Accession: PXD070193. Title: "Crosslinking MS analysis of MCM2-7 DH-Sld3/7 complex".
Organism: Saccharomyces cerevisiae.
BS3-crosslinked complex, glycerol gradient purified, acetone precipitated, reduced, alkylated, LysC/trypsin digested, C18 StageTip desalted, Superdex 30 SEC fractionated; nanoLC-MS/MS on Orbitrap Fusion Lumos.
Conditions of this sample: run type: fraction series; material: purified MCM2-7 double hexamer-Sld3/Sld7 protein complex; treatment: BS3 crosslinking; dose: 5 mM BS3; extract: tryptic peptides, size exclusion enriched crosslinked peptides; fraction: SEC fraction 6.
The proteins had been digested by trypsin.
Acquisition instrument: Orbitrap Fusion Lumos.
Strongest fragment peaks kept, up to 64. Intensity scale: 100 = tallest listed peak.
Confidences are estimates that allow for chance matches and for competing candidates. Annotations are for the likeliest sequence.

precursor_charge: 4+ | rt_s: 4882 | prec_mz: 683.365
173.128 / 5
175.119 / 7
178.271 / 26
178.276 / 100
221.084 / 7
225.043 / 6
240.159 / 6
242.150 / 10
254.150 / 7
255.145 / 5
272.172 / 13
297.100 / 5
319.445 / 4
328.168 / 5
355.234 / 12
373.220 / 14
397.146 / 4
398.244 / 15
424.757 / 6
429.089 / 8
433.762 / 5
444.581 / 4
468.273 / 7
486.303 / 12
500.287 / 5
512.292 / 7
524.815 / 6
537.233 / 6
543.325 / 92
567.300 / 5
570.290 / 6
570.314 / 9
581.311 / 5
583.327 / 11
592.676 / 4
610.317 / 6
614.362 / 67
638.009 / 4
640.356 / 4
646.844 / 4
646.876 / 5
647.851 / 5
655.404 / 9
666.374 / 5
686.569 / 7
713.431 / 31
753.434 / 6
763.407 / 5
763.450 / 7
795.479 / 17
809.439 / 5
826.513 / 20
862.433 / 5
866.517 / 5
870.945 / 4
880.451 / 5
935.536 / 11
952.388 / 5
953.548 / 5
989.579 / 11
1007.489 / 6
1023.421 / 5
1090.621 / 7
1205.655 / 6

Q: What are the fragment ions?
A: [(175.12, "y1"), (272.17, "y2"), (373.22, "y3"), (486.30, "y4"), (543.33, "y5"), (614.36, "y6"), (713.43, "y7"), (826.51, "y8"), (989.58, "y9"), (1090.62, "y10"), (1205.66, "y11"), (242.15, "b2"), (355.23, "b3"), (583.33, "b5"), (795.48, "b7"), (866.52, "b8"), (953.55, "b9"), (255.15, "y2-NH3"), (880.45, "y16-H2O 2+"), (935.54, "b9-H2O"), (328.17, "int. PMV"), (512.29, "int. PMVLA")]

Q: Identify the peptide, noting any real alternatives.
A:
  QLLPMVLASIDENTDTYLVAGLTPR | 98%

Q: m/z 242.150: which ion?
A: m/z 242.150 = b2; the first 2 residues (QL), charge 1+.

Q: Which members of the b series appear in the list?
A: b2, b3, b5, b7, b8 and b9.